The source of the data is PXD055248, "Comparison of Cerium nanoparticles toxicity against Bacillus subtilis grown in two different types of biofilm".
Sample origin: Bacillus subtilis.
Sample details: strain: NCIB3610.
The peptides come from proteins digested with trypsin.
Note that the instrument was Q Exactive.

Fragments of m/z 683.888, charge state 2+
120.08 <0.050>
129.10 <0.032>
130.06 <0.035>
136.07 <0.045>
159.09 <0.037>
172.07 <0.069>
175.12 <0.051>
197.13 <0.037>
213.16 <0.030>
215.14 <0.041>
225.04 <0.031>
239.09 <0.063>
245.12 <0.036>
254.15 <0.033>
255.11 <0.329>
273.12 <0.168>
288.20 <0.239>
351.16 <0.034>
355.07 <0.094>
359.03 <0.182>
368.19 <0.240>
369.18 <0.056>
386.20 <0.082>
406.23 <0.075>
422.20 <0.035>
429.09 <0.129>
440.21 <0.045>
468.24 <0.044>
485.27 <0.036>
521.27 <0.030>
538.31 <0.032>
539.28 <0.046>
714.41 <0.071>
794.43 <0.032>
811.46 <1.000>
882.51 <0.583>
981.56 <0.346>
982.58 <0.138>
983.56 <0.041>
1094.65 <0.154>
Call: NGTLVAPPLTN(+0.98)LR 0.98
Mods: deamidation on N11; Monoisotopic mass: 1365.7616 Da; Residues the ladder does not order: N1-G2, P8-N11
Marked peaks: 811.46 -> y7 | 882.51 -> y8 | 981.56 -> y9 | 255.11 -> b3-H2O | 368.19 -> b4-H2O | 288.20 -> y2 | 273.12 -> b3 | 1094.65 -> y10 | 386.20 -> b4 | 406.23 -> y7^2+ | 714.41 -> y6 | 172.07 -> b2 | 369.18 -> b4-NH3 | 175.12 -> y1 | 539.28 -> b6-NH3 | 468.24 -> b5-NH3 | 215.14 -> TL internal | 197.13 -> TL-H2O internal | 485.27 -> b5 | 245.12 -> a3 | 538.31 -> b6-H2O | 794.43 -> y7-NH3 | 213.16 -> LV internal